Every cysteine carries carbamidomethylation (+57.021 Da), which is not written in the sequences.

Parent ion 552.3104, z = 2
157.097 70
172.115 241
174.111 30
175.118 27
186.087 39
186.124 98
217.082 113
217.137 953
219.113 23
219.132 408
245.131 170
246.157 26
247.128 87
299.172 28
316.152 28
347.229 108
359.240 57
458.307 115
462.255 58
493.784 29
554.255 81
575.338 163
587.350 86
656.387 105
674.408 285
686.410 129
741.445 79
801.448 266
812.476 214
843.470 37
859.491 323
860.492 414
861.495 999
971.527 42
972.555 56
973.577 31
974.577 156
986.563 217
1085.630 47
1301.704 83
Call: MLGQVLDSLK
Certainty: confident, 99%
Formula: C48H86N12O15S
Theoretical neutral mass: 1102.6056 Da
Error: +0.6 ppm
Matched intensity: 32%
Backbone bonds with an ion: 5 of 9
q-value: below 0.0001
Protein: Uncharacterized protein (NVIE_002240, A0A060HCG6)
Taxon: Nitrososphaera viennensis
Observed mass: 1102.606 Da
Labelled peaks:
157.097 70 n/a
172.115 241 n/a
174.111 30 n/a
175.118 27 n/a
186.087 39 n/a
186.124 98 n/a
217.082 113 n/a
217.137 953 a2
219.113 23 n/a
219.132 408 n/a
245.131 170 b2
246.157 26 n/a
247.128 87 n/a
299.172 28 internal LGQ
316.152 28 internal LDS
347.229 108 y3
359.240 57 n/a
458.307 115 n/a
462.255 58 y4
493.784 29 n/a
554.255 81 n/a
575.338 163 y5
587.350 86 n/a
656.387 105 n/a
674.408 285 y6
686.410 129 n/a
741.445 79 n/a
801.448 266 n/a
812.476 214 n/a
843.470 37 n/a
859.491 323 y8
860.492 414 n/a
861.495 999 n/a
971.527 42 n/a
972.555 56 n/a
973.577 31 n/a
974.577 156 n/a
986.563 217 n/a
1085.630 47 n/a
1301.704 83 n/a

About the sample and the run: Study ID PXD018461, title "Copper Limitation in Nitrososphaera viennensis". Sample source (organism): Nitrososphaera viennensis EN76. The sample: strain: EN76; material: cells; treatment: copper limitation (TETA chelator); time: 13 days; extract: TRIzol protein extract. Enzyme: trypsin. What were the spectra measured on? Q Exactive Plus. Fragments with a clear isotope pattern were recalculated as singly charged ions.